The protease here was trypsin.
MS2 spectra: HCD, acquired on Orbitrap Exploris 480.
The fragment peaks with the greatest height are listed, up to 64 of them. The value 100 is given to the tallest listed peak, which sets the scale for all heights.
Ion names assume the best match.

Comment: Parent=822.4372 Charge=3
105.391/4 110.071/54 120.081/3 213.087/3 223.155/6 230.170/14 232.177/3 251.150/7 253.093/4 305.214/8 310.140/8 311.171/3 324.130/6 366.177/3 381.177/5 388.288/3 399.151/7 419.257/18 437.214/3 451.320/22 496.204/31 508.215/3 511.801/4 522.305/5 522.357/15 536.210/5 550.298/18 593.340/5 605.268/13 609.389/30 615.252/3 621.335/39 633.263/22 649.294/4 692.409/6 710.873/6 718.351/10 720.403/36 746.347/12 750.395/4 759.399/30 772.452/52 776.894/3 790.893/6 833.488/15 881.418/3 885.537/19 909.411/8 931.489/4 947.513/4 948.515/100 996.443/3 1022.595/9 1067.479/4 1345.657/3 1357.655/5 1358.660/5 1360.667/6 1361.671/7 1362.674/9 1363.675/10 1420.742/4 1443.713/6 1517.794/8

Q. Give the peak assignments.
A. imm H at 110.071, internal DP at 213.087, internal HL-CO at 223.155, internal HL at 251.150, internal DH at 253.093, cleaved tag at 305.214, internal DPP at 310.140, internal ADH at 324.130, internal DHL at 366.177, internal PPDA at 381.177, internal PDAD at 399.151, b1 at 419.257, internal ADHL at 437.214, y1 at 451.320, internal PPDAD at 496.204, y6++ at 511.801, a2 at 522.305, y2 at 522.357, internal PDADH at 536.210, b2 at 550.298, a3 at 593.340, y3 at 609.389, b3 at 621.335, internal PPDADH at 633.263, internal PDADHL at 649.294, a4 at 692.409, y10++ at 710.873, b4 at 720.403, y11-H2O++ at 750.395, y11++ at 759.399, y4 at 772.452, b12++ at 790.893, b5 at 833.488, y5 at 885.537, b6-NH3 at 931.489, b6 at 948.515, y6 at 1022.595, y10 at 1420.742, b11 at 1443.713, y11 at 1517.794

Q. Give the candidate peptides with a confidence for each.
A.
1) [+304.2071]-NMAVLDPPDADHLYSAK[+304.2071], probability 0.99

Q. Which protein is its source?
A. Cell division cycle and apoptosis regulator protein 1 (Ccar1, Q8CH18), residues 429 to 445.

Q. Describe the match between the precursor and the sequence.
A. The computed m/z is 822.4379; the error is therefore -0.8 ppm.

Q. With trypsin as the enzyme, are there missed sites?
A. The peptide contains none.

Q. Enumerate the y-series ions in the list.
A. y1, y2, y3, y4, y5, y6, y10 and y11.